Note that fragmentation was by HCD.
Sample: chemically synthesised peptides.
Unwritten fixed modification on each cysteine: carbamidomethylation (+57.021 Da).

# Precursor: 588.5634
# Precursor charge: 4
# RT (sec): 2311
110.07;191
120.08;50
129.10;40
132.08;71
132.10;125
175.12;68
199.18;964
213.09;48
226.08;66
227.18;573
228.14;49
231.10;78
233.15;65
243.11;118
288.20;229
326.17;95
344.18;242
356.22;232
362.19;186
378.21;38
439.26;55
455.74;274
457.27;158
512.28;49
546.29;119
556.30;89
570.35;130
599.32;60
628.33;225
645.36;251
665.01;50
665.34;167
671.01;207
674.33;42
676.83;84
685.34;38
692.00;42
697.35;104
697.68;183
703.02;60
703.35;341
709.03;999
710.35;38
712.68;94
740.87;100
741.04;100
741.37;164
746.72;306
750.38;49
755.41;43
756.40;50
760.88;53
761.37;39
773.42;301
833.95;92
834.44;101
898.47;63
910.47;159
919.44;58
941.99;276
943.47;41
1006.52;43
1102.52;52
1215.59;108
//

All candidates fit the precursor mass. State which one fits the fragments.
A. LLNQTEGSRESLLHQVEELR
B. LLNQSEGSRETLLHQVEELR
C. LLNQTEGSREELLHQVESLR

Choose B, LLNQSEGSRETLLHQVEELR. Matched b and y fragment ions: 16 for A, 18 for B and 9 for C.

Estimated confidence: high, 99%
Peak assignments: y18+++ = 709.03; a2 = 199.18; b2 = 227.18; y19+++ = 746.72; y6 = 773.42; y16++ = 941.99; y7++ = 455.74; y5 = 645.36; internal ETL = 344.18; y2 = 288.20; y16+++ = 628.33; y17+++ = 671.01; imm. H = 110.07; y7 = 910.47; internal ETLL = 457.27; y4 = 546.29; internal NQ = 243.11; b11 = 1215.59; internal ETL-H2O = 326.17; y14++ = 833.95; internal ET = 231.10; y1 = 175.12; y15++ = 898.47; y15+++ = 599.32; y6-NH3 = 756.40; y8++ = 512.28; internal LN = 228.14; internal ET-H2O = 213.09; y6-H2O = 755.41; y6-H2O++ = 378.21